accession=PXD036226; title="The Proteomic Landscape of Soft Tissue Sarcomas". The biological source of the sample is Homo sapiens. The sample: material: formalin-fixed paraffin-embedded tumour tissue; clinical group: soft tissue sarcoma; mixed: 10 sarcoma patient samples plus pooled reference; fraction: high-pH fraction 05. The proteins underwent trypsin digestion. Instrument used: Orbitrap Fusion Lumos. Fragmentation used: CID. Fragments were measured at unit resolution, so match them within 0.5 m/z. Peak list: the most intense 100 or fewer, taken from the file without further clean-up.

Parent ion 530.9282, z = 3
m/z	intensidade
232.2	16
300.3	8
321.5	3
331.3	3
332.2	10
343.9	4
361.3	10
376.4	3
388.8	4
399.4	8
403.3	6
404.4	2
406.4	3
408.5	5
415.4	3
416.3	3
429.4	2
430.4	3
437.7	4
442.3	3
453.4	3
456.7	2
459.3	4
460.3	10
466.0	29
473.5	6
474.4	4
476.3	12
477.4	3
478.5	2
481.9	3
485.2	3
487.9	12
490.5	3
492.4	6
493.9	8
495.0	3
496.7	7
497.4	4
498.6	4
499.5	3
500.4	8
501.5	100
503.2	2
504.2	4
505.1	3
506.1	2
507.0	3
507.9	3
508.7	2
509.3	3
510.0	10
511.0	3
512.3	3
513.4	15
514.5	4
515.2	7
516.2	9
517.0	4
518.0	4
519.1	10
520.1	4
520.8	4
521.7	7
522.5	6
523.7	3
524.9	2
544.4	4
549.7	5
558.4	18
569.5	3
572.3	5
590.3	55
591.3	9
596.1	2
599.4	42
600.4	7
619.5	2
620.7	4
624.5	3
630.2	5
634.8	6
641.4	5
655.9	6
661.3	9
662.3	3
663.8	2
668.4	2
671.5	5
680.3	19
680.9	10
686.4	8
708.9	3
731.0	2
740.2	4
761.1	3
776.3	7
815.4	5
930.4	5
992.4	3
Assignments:
232.2,y_2
361.3,y_3
476.3,y_4
590.3,y_6
661.3,y_7
992.4,y_10
429.4,b_2
500.4,b_3
599.4,b_4
300.3,b_4^2
686.4,b_5
815.4,b_6
466.0,b_7^2
501.5,b_8^2
558.4,b_10^2
680.3,b_12^2
487.9,y_10-H2O^2
477.4,y_4 13C
591.3,y_6 13C
600.4,b_4 13C
662.3,y_7 13C
Match: [TMT6plex]-AQAVSEDAGGN[Deamidated]EGR
Match probability: 0.98
Other possibilities: none found
Molecular formula: C60[13C]4H104N19[15N]O27
Calculated monoisotopic mass: 1589.7484 Da
Precursor mass error: +9.0 ppm
Explained intensity: 52%
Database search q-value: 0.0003
From protein: Eukaryotic translation initiation factor 3 subunit B (EIF3B, P55884)
Organism: Homo sapiens
Observed mass: 1589.763 Da
Order not shown by the fragments: A1-Q2, G13-R14